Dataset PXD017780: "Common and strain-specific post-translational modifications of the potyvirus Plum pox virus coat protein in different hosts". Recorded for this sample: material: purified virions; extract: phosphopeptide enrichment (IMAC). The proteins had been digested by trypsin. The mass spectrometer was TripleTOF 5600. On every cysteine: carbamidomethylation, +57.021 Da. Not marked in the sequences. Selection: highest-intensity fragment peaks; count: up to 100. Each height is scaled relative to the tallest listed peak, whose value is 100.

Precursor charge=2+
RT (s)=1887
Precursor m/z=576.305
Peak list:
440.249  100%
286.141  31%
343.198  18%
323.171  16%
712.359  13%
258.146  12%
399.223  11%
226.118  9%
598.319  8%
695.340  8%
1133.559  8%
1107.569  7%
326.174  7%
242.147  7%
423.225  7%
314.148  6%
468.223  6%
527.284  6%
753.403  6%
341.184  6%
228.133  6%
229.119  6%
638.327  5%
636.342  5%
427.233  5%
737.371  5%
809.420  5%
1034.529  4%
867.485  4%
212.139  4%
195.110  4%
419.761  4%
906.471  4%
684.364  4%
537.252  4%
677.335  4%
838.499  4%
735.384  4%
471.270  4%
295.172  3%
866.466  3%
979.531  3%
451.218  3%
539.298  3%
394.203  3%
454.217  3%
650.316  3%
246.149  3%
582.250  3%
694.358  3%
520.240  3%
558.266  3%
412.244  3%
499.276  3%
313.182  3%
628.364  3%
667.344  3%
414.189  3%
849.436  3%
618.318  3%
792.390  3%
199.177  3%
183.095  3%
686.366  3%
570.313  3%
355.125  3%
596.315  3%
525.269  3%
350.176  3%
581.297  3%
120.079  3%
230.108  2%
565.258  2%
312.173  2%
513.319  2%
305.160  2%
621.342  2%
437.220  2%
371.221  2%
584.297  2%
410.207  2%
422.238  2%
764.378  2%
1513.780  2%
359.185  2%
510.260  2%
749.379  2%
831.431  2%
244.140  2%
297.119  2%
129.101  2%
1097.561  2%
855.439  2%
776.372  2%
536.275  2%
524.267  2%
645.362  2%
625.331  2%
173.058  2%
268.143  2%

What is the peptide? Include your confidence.
DGLLQANPPQV [0.99]

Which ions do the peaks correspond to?
246.149 = y(2), 343.198 = y(3), 440.249 = y(4), 625.331 = y(6), 753.403 = y(7), 866.466 = y(8), 173.058 = b(2), 286.141 = b(3), 399.223 = b(4), 527.284 = b(5), 598.319 = b(6), 712.359 = b(7), 809.420 = b(8), 906.471 = b(9), 1034.529 = b(10), 228.133 = y(2)-H2O, 229.119 = y(2)-NH3, 326.174 = y(3)-NH3, 422.238 = y(4)-H2O, 423.225 = y(4)-NH3, 849.436 = y(8)-NH3, 510.260 = b(5)-NH3, 581.297 = b(6)-NH3, 694.358 = b(7)-H2O, 695.340 = b(7)-NH3, 792.390 = b(8)-NH3, 258.146 = a(3), 684.364 = a(7), 226.118 = PQ internal, 314.148 = QAN internal, 323.171 = PPQ internal, 427.233 = LQAN internal

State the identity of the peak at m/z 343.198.
That peak, m/z 343.198, is y(3): the last 3 residues (PQV), charge 1+.

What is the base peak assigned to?
The peak at m/z 440.249 comes from y(4), that is, the last 4 residues (PPQV), charge 1+.